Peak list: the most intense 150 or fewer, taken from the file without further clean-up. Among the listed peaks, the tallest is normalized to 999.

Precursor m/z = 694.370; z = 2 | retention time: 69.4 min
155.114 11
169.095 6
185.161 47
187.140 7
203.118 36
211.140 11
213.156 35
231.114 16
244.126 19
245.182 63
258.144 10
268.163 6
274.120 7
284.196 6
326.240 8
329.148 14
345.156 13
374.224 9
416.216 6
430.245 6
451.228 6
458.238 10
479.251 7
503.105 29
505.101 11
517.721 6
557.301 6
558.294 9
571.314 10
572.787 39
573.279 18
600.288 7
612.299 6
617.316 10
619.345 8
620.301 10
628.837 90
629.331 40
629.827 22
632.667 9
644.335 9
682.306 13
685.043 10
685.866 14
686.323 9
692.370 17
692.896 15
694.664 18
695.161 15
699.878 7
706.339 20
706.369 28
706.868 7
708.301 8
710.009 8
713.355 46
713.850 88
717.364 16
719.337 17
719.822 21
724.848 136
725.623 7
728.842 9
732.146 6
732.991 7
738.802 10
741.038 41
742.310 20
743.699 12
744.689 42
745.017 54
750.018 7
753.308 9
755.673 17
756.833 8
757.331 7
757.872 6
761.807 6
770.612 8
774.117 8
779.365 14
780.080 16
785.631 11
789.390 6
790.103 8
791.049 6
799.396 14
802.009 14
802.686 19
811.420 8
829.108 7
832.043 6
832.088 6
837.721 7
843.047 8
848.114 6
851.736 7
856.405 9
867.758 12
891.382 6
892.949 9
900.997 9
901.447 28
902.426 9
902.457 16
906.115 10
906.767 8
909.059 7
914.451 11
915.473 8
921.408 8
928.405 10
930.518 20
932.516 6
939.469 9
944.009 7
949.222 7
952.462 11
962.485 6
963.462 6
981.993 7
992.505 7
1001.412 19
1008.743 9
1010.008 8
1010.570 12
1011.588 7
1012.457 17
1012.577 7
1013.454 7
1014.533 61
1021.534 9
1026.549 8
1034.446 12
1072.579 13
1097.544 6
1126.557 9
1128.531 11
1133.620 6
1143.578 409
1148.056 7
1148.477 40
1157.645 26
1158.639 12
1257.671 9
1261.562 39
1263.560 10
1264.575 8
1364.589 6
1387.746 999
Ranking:
1) VMNLDKEALEIL [0.90]
Monoisotopic mass: 1386.7429 Da; Bonds covered: 8 of 11; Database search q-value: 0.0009; Species: Cuniculiplasma divulgatum; Precursor neutral mass: 1386.725 Da; Specificity: one end was not made by the enzyme
Fragment ions:
203.118 → a2
231.114 → b2
245.182 → y2
345.156 → b3
374.224 → y3
451.228 → b8++
458.238 → b4
573.279 → b5
628.837 → b11++
685.866 → p-NH3++
901.447 → b8
902.457 → b8 M+1
930.518 → y8
1014.533 → b9
1126.557 → b10-NH3
1143.578 → b10
1157.645 → y10
1158.639 → y10 M+1
1387.746 → p

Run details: The sample derives from Cuniculiplasma divulgatum. Sample conditions: strain: S5 (JCM 30642T); material: cells; medium: modified DSMZ medium 88. Protein digestion was performed with trypsin.